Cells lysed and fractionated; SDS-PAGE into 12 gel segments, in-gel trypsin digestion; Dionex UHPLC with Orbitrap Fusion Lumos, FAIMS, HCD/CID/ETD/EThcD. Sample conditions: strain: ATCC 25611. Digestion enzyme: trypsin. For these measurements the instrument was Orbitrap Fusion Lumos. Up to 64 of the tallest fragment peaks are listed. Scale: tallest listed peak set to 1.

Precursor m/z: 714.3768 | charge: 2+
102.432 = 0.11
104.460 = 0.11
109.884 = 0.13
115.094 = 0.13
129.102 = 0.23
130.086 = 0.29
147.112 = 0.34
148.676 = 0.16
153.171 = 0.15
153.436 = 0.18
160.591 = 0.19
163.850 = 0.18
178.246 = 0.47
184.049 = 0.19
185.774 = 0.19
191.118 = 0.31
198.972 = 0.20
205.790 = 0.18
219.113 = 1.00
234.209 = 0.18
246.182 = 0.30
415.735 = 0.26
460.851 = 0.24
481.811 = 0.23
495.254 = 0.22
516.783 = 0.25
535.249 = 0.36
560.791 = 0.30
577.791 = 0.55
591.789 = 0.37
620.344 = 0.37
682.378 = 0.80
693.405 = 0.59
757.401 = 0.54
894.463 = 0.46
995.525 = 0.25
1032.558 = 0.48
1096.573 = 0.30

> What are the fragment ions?
219.11 = b2, 682.38 = p-CH4SO++, 693.41 = y7-CH4SO, 757.40 = y7, 1032.56 = y10-CH4SO, 894.46 = y8, 620.34 = y6, 591.79 = b11++, 535.25 = b10++, 147.11 = y1, 191.12 = a2, 246.18 = y2, 130.09 = y1-NH3, 129.10 = y1-H2O

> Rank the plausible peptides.
AFITTHHGM(+15.99)GLVK
Probability correct: 0.99

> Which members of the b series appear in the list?
b2, b10 and b11.